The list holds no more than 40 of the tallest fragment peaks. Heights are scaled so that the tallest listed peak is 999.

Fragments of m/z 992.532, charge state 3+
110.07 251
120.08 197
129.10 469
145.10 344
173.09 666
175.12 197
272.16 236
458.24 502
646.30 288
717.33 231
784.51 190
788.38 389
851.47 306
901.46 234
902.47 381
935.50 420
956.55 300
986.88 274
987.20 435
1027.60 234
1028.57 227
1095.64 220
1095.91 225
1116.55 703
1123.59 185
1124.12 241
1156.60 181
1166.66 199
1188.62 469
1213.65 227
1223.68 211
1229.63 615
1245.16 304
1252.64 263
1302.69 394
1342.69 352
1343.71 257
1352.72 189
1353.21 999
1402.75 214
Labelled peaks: 175.12 (y1 +R), 784.51 (y7), 956.55 (y9 +GD), 1027.60 (y10 +A), 1213.65 (y12 +GQ(deam)), 1342.69 (y13 +E), 1123.59 (y20 2+), 1352.72 (y24 2+), 173.09 (b2 +TA), 272.16 (b3 +V), 1343.71 (y24-H2O 2+), 901.46 (b16-H2O 2+), 145.10 (a2), 120.08 (F immonium)
Suggested sequence: TAVTDIEMFRKLLDEGQ(deam)AGDNVGLLLR (0.75)

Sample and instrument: The sample material stems from Akkermansia muciniphila ATCC BAA-835. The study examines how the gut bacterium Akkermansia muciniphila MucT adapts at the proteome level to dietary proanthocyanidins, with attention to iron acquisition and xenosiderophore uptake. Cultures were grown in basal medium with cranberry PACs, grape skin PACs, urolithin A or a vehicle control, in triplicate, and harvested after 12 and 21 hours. Sample conditions: strain: MucT (ATCC BAA-835); material: cells; medium: basal medium; treatment: vehicle control; time: 12 h. The digest was prepared with trypsin. Tandem mass spectra were obtained on Orbitrap Exploris 480 by means of HCD fragmentation.